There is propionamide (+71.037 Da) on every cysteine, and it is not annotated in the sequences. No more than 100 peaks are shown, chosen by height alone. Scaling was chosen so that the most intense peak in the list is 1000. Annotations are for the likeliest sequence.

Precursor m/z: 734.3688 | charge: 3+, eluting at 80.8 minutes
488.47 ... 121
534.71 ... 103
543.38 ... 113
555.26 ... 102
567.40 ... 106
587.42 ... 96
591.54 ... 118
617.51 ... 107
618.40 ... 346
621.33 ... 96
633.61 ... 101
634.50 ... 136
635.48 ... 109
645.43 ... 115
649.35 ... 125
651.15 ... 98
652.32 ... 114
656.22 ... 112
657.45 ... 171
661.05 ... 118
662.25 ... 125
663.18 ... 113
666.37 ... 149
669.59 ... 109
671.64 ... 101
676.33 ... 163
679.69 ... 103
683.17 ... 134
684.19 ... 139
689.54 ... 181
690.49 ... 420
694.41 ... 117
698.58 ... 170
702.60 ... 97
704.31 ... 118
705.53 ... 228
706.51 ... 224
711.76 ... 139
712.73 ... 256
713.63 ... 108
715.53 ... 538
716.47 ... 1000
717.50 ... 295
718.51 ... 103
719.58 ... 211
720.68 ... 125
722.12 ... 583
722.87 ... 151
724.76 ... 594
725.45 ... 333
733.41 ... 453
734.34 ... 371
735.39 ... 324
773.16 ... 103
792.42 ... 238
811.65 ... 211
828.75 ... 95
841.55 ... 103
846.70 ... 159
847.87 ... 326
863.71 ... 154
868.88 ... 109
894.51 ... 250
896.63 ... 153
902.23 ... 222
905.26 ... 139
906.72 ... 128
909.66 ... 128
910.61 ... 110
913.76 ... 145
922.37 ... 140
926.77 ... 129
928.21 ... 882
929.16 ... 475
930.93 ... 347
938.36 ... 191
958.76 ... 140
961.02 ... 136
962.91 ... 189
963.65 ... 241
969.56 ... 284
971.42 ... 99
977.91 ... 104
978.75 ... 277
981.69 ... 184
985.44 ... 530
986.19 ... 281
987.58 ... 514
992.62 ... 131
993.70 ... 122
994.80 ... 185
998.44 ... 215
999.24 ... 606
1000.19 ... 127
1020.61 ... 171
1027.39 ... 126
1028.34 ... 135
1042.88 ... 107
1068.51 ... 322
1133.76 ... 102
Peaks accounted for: y5 (618.40) | y7 +YL (894.51) | y9 +SS (1068.51) | y10 2+ +I (591.54) | y16 2+ (930.93) | y17 2+ +L (987.58) | b5 (543.38) | b9 (1020.61) | b10 +I (1133.76) | b10 2+ (567.40) | b18 2+ (1028.34) | b7-H2O (725.45)
Candidate sequences:
* NLLSDLSYNISSYLNEVEK [0.98]
Precursor error: -2.4 ppm
Bonds covered: 8 of 18
Protein: Uncharacterized protein (CD630_27160, Q183F1)
Protein's organism: Clostridioides difficile
Measured neutral mass: 2200.085 Da
Order not shown by the fragments: N1-L2, S4-D5, L6-N9, Y13-L14, N15-E18

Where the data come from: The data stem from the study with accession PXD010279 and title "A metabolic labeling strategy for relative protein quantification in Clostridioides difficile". The biological source of the sample is Clostridioides difficile 630. The sample: strain: 630Δerm; material: cells; extract: cytosolic protein fraction; medium: brain heart infusion (BHI) complex medium; time: late exponential phase; internal standard: 15N-labelled cells grown on 15N-CDCM. Peptides were generated by digestion with trypsin. Instrument = LTQ Orbitrap Velos; fragmentation = CID. Expect fragment mass errors of up to 0.5 m/z.